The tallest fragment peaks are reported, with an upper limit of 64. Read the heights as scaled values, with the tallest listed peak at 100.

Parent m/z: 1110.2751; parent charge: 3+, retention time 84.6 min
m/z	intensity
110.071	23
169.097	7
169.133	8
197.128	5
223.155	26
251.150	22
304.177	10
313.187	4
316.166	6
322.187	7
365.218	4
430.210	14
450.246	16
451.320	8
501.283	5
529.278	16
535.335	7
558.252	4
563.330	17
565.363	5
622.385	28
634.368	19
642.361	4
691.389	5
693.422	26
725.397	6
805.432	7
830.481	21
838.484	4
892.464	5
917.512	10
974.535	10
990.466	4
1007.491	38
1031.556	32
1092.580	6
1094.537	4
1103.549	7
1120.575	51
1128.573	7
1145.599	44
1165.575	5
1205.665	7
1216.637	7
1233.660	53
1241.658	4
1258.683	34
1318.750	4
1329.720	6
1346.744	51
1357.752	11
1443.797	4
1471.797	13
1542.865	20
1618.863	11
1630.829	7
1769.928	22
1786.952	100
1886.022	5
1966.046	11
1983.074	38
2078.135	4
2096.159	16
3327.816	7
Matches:
1. HIAQLAGNSDLILPVPAFNVINGGSHAGNK(tmtpro): very high
Formula: C142[13C]7H239N41[15N]2O43 | Precursor mass error: +0.7 ppm | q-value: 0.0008 | Taxon: Rattus norvegicus | Observed mass: 3327.803 Da | Order not shown by the fragments: H1-I2, P16-A17
Labelled peaks:
110.071	23	imm H
169.097	7	PA internal
169.133	8	PV-CO internal
197.128	5	PV internal
223.155	26	a2
251.150	22	b2
304.177	10	b3-H2O
313.187	4	IAQ internal
316.166	6	PAF internal
322.187	7	b3
365.218	4	PVPA internal
430.210	14	PAFN internal
450.246	16	b4
451.320	8	y1
501.283	5	?
529.278	16	PAFNV internal
535.335	7	a5
558.252	4	?
563.330	17	b5
565.363	5	y2
622.385	28	y3
634.368	19	b6
642.361	4	PAFNVI internal
691.389	5	b7
693.422	26	y4
725.397	6	?
805.432	7	b8
830.481	21	y5
838.484	4	?
892.464	5	b9
917.512	10	y6
974.535	10	y7
990.466	4	b10-NH3
1007.491	38	b10
1031.556	32	y8
1092.580	6	a11
1094.537	4	?
1103.549	7	b11-NH3
1120.575	51	b11
1128.573	7	y9-NH3
1145.599	44	y9
1165.575	5	?
1205.665	7	a12
1216.637	7	b12-NH3
1233.660	53	b12
1241.658	4	y10-NH3
1258.683	34	y10
1318.750	4	a13
1329.720	6	b13-NH3
1346.744	51	b13
1357.752	11	y11
1443.797	4	b14
1471.797	13	y12
1542.865	20	b15
1618.863	11	y13
1630.829	7	?
1769.928	22	y15-NH3
1786.952	100	y15
1886.022	5	y16
1966.046	11	y17-NH3
1983.074	38	y17
2078.135	4	y18-H2O
2096.159	16	y18
3327.816	7	?

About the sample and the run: This one is from Rattus norvegicus. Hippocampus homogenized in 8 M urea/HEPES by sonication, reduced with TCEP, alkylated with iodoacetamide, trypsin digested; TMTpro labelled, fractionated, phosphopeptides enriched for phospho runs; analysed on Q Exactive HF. The sample: material: hippocampus; time: young adult (8 weeks old at start); tmt mix: ethanol gavage and water gavage rats; fraction: 11. Digestion protease: trypsin. Which instrument? Q Exactive HF.